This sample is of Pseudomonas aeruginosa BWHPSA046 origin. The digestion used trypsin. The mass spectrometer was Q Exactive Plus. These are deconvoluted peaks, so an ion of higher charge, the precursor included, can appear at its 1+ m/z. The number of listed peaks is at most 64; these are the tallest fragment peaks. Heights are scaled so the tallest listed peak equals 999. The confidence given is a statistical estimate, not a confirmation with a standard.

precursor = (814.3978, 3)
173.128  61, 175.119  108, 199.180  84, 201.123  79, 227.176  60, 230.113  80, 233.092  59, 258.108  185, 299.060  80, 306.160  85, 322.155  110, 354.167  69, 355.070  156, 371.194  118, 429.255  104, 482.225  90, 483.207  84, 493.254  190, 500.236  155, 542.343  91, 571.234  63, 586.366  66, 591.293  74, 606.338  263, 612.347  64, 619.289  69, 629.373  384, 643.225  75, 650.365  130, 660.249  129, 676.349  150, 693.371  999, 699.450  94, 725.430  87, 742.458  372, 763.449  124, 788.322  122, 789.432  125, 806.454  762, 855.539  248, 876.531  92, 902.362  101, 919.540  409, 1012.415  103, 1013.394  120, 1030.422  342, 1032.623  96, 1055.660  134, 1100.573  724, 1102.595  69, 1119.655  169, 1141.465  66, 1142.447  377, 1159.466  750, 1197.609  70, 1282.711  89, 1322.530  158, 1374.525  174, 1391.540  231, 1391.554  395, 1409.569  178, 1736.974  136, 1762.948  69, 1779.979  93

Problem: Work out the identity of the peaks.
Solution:
mz,ion
175.119,y1 +R
322.155,y2 +M[+15.9949]
493.254,y3 +K[+43.0058]
606.338,y4 +I
693.371,y5 +S
806.454,y6 +L
919.540,y7 +L
1032.623,y8 +L
1119.655,y9 +S
1282.711,y10 +Y
258.108,b2 +QE
371.194,b3 +I
500.236,b4 +E
788.322,b6 +C[+57.0215]Q
902.362,b7 +N
1030.422,b8 +Q
1159.466,b9 +E
1322.530,b10 +Y
1409.569,b11 +S
429.255,y3-CH4SO
542.343,y4-CH4SO
629.373,y5-CH4SO
676.349,y5-NH3
742.458,y6-CH4SO
789.432,y6-NH3
855.539,y7-CH4SO
1055.660,y9-CH4SO
354.167,b3-NH3
482.225,b4-H2O
483.207,b4-NH3
1012.415,b8-H2O
1013.394,b8-NH3
1141.465,b9-H2O
1142.447,b9-NH3
1391.554,b11-H2O
230.113,a2
173.128,internal SL-CO
199.180,internal LL-CO
201.123,internal SL
227.176,internal LL

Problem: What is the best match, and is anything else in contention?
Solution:
* QEIEC[+57.0215]QNQEYSLLLSIK[+43.0058]M[+15.9949]R	90%

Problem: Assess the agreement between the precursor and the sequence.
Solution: Calculation gives m/z 814.3982, hence an error of -0.4 ppm.